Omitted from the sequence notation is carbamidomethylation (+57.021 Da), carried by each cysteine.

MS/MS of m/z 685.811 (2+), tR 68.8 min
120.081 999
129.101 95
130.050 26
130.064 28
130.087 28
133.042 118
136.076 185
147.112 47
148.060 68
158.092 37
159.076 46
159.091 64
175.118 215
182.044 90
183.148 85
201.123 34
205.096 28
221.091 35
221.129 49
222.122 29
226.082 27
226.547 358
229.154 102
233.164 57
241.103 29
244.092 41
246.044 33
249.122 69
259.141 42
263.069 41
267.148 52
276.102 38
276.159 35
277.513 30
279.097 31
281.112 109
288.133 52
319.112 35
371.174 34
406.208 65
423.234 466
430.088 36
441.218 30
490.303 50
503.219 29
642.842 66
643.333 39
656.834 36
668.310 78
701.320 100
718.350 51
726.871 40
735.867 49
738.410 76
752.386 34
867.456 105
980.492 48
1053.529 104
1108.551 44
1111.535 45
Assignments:
120.081	immonium F
129.101	y(1)-H2O
130.087	y(1)-NH3
147.112	y(1)
263.069	b(2)
276.159	y(2)
752.386	y(6)
980.492	y(8)
1108.551	y(9)
Candidates, best first:
1. DM(ox)QDIEFTVEK (prob. 0.98)
Modifications: oxidation on M2
Explained intensity: 27%
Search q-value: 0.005
Protein match: Pyruvate, phosphate dikinase (CBS1_01605, A0ABX5QQD2)
Position in protein: 323-333
Measured neutral mass: 1369.607 Da

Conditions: The sample analysed here came from Fervidobacterium changbaicum. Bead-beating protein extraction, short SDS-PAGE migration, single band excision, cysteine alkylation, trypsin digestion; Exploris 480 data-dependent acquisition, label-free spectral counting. The sample: strain: CBS-1; genome: CP026721. The digestion used trypsin. MS instrument: Orbitrap Exploris 480.